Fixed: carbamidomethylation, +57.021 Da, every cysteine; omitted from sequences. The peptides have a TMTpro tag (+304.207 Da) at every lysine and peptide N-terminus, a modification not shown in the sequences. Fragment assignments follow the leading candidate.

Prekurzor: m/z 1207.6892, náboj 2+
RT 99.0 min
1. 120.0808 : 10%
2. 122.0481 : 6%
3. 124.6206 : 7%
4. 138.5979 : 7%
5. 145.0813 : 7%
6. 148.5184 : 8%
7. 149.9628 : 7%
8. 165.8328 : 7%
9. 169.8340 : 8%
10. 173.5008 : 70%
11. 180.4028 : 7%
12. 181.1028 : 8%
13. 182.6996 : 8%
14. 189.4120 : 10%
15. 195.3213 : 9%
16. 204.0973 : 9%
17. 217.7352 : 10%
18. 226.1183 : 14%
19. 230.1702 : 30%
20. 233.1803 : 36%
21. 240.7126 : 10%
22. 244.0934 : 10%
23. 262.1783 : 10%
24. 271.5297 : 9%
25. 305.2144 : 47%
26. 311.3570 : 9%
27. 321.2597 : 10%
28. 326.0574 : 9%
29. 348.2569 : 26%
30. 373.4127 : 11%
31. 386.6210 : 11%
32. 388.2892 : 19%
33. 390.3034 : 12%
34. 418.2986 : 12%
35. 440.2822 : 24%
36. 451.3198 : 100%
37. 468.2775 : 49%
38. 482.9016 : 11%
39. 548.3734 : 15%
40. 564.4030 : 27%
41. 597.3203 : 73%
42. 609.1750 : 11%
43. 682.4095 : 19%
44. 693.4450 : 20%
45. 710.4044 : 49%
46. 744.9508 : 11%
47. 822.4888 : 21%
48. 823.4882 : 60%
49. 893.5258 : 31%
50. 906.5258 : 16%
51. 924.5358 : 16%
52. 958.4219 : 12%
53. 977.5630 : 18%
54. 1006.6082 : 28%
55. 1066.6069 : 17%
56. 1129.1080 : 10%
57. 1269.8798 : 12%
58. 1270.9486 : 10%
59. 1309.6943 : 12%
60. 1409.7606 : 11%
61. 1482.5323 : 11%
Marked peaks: 244.0934: internal-NE; 305.2144: whole tag; 440.2822: a1; 451.3198: y1; 468.2775: b1; 564.4030: y2; 597.3203: b2; 682.4095: a3; 693.4450: y3; 710.4044: b3; 822.4888: y4; 823.4882: b4; 893.5258: y5; 906.5258: b5-H2O; 924.5358: b5; 977.5630: b6-H2O; 1006.6082: y6; 1066.6069: b7; 1309.6943: b9
Best hit: YELLTAANEVIAEEIK
Conf.: 99%
Other candidates: none in contention
Modified residues: only the fixed ones
Elemental formula: C97[13C]14H182N20[15N]4O34
Monoisotopic mass: 2413.3601 Da
Mass error: +1.5 ppm
Intensity explained: 54%
Cleavages seen: 13 of 15
Protein: General transcription factor IIH subunit 3 (Gtf2h3, Q561R7)
Residues: 102-117
Precursor neutral mass: 2413.364 Da

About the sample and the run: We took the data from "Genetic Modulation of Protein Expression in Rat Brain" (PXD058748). Derived from Rattus norvegicus. Sample details: material: whole brain. Peptides were generated by digestion with trypsin. Which instrument and fragmentation? Orbitrap Fusion and HCD.